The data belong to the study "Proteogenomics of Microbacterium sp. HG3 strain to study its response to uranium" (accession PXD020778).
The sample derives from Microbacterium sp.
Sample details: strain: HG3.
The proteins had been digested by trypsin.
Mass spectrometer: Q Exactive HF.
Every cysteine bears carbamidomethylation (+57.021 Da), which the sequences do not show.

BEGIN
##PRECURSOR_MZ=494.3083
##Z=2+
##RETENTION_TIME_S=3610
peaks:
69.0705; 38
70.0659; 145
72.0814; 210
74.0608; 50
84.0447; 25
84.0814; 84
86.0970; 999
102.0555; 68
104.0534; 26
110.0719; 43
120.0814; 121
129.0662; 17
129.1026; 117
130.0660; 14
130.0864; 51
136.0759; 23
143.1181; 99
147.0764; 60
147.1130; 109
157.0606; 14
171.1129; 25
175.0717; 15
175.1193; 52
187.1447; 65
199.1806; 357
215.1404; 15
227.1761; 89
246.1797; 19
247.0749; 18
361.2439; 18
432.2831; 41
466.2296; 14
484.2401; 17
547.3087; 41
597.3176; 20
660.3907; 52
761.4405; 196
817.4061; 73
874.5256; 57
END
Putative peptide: ILTLDATLK
Confidence: 0.99
Modified residues: none | Molecular formula: C45H82N10O14 | Monoisotopic mass: 986.6012 Da | Mass error: +0.9 ppm | From protein: Chaperone protein ClpB (clpB_1, A0A4Y4B7Q1)
Explained peaks: 147.1130: y(1) | 361.2439: y(3) | 432.2831: y(4) | 547.3087: y(5) | 660.3907: y(6) | 761.4405: y(7) | 874.5256: y(8) | 227.1761: b(2) | 129.1026: y(1)-18 | 130.0864: y(1)-17 | 199.1806: a(2) | 187.1447: internal LT-28 | 215.1404: internal LT | 74.0608: T immonium | 84.0814: K-17 immonium | 86.0970: L/I immonium